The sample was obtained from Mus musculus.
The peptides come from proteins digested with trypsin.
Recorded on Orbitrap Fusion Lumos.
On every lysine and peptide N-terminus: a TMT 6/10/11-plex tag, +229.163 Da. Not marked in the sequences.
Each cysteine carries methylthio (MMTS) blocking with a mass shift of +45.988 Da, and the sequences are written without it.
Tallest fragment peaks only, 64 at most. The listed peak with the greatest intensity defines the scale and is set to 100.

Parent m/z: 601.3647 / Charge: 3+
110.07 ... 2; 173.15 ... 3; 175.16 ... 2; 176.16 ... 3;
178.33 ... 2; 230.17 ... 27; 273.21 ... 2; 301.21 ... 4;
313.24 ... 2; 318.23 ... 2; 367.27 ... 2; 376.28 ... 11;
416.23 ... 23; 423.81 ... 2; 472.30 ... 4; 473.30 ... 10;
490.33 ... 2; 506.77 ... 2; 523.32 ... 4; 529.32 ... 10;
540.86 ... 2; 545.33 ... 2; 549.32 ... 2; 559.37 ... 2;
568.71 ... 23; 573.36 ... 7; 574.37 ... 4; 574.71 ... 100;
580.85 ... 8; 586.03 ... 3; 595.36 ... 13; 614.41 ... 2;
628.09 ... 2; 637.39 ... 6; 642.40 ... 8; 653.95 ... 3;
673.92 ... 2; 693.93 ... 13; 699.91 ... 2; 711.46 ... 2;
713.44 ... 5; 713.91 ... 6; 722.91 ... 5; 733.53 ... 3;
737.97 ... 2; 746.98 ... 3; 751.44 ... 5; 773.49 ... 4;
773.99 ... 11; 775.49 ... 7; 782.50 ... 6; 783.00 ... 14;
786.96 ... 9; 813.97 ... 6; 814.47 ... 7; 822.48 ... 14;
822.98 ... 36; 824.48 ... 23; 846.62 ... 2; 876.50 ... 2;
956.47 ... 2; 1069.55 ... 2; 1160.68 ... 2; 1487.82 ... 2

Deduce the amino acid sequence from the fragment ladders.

At charge 3+, a precursor m/z of 601.3647 gives a neutral mass of 1801.072 Da.

In the y series, reading runs from the C-terminus and begins at water plus a proton (19.018):
y1 376.28: +357.26 = K(+229.16)
y2 733.53: +357.25 = K(+229.16)
y3 846.62: +113.09 = L/I
y? 1160.68: +314.06 = unidentified residues
From the final y ion to the whole peptide (MH+): 641.40 = unidentified residues

From a start of one proton (1.007), the b ions read from the N-terminal end:
b1 301.21: +300.20 = A with the terminal +229.16
b2 416.23: +115.02 = D
b3 529.32: +113.09 = L/I
b4 642.40: +113.08 = L/I
b5 713.44: +71.04 = A
b6 956.47: +243.03 = Y(+79.97)
b7 1069.55: +113.08 = L/I
From the last b ion up to MH+ less water: 714.52 = a gap consistent with K(+229.16) + K(+229.16)

Match = ADLIAY(+79.97)LKK, mass (calc.) = 1801.072 Da. The ladders do not distinguish L from I.

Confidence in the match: 99%
Fragment annotation:
230.17: tag ion
273.21: a1
301.21: b1
367.27: y2^2+
376.28: y1
416.23: b2
423.81: y3^2+
529.32: b3
545.33: y4^2+
568.71: prec-H3PO4^3+
580.85: y5^2+
595.36: prec-H2O^3+
614.41: a4
637.39: y6^2+
642.40: b4
693.93: y7^2+
713.44: b5
713.91: b8^2+
733.53: y2
751.44: y8^2+
846.62: y3
956.47: b6
1069.55: b7
1160.68: y5